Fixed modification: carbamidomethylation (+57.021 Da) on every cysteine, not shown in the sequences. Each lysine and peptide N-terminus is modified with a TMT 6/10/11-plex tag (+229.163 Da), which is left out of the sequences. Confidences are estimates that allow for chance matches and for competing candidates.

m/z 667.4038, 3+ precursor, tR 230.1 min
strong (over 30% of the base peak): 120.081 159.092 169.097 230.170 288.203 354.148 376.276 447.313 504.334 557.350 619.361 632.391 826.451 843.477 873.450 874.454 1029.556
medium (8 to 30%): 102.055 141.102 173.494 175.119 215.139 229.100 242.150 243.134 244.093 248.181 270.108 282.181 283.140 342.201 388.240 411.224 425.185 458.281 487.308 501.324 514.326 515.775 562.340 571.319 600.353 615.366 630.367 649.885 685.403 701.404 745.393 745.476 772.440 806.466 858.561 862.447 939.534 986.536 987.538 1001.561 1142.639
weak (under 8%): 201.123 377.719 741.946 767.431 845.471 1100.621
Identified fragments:
* 376.276 = y1
* 504.334 = y2
* 632.391 = y3
* 745.476 = y4
* 858.561 = y5
* 600.353 = b3
* 701.404 = b4
* 772.440 = b5
* 843.477 = b6
* 1029.556 = b7
* 1142.639 = b8
* 487.308 = y2-NH3
* 615.366 = y3-NH3
* 826.451 = b6-NH3
* 1001.561 = a7
* 102.055 = imm E
* 159.092 = imm W
* 230.170 = cleaved tag
Peptide call: LQETAAWLLLQQK
ID confidence: 99%
Monoisotopic mass: 1999.1872 Da
Matched intensity: 43%
Cleavages seen: 10 of 12
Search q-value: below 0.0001
Precursor neutral mass: 1999.190 Da
Residues the ladder does not order: L1-E3

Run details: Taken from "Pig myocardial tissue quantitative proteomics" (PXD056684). Organism(s): Sus scrofa domesticus. Recorded for this sample: strain: Large White; material: myocardial tissue. Proteins were proteolysed with trypsin. Peptides were fragmented with HCD and the spectra were recorded on Orbitrap Fusion.